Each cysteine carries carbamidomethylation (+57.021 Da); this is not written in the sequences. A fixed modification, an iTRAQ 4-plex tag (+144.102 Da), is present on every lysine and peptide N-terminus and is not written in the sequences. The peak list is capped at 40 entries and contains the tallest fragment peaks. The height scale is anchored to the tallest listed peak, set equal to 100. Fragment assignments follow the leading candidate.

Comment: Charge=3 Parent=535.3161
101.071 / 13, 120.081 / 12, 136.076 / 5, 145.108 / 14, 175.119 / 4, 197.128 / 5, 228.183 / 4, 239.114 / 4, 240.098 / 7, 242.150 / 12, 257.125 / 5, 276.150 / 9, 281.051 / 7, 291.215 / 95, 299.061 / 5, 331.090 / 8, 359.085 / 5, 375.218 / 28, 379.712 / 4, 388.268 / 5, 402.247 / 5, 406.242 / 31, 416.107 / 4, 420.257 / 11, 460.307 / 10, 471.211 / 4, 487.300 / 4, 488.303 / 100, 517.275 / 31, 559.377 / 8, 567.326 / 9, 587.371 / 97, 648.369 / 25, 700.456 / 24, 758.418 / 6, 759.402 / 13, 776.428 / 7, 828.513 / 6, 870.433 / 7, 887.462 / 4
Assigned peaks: 291.215 [y1]; 406.242 [y2]; 648.369 [y4]; 776.428 [y5]; 276.150 [b1]; 375.218 [b2]; 488.303 [b3]; 587.371 [b4]; 700.456 [b5]; 828.513 [b6]; 517.275 [y3-H2O]; 758.418 [y5-H2O]; 759.402 [y5-NH3]; 379.712 [y5-H2O++]; 887.462 [y6-NH3]; 460.307 [a3]; 559.377 [a4]; 242.150 [internal LQ]; 257.125 [internal QQ]; 101.071 [imm(Q)]; 145.108 [whole tag]
First choice: MVLVLQQLEDK, secure, 99%
Modified residues: only the fixed ones
Theoretical neutral mass: 1602.9258 Da
Intensity explained: 82%
Bond coverage: 9 of 10
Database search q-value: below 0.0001
Protein match: Glutathione S-transferase theta-2 (Gstt2, Q61133)
Protein positions: 139-149
Taxon: Mus musculus
Observed mass: 1602.926 Da
Residues whose order the peaks leave open: L8-E9

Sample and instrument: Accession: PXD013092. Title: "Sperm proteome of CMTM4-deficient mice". The sample comes from Mus musculus. Recorded for this sample: material: sperm; itraq mix: Cmtm4 knockout and wild type. Proteins were subjected to digestion with trypsin. Run on Q Exactive.